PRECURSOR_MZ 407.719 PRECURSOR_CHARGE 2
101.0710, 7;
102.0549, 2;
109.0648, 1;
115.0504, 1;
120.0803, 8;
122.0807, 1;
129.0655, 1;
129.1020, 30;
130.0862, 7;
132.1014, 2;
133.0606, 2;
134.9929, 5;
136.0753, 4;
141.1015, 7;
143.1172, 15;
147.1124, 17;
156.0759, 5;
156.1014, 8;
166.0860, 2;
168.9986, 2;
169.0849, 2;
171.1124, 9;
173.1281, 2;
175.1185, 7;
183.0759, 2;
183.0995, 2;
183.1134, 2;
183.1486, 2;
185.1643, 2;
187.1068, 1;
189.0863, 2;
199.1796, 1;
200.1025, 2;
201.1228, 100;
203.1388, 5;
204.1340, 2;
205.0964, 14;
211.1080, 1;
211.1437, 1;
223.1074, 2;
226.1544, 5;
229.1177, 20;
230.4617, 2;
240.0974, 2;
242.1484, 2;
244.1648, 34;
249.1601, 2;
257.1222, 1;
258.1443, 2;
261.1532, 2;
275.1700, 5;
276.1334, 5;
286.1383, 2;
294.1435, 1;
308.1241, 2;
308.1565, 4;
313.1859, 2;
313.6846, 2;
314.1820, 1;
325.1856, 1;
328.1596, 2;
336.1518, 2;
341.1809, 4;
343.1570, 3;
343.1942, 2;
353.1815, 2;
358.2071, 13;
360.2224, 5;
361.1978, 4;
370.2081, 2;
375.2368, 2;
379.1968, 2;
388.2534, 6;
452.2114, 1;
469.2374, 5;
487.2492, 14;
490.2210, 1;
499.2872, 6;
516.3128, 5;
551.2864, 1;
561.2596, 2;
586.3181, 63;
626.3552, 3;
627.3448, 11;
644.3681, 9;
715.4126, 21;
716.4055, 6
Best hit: DIVENPK, high, 99%
Mods: none
Calculated mass: 813.4232 Da
Measured neutral mass: 813.423 Da
Peak identities:
201.1228 → a2
586.3181 → y5
244.1648 → y2
129.1020 → y1-H2O
229.1177 → b2
147.1124 → y1
487.2492 → y4
358.2071 → y3
130.0862 → y1-NH3
226.1544 → y2-H2O
469.2374 → y4-H2O
341.1809 → y3-NH3
102.0549 → imm(E)
211.1080 → b2-H2O

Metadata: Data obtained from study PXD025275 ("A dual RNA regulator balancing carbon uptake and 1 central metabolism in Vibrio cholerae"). Organism of origin: Vibrio cholerae O1 biovar El Tor str. N16961. Proteins were proteolysed with trypsin. Recorded with HCD fragmentation (instrument: Q Exactive Plus).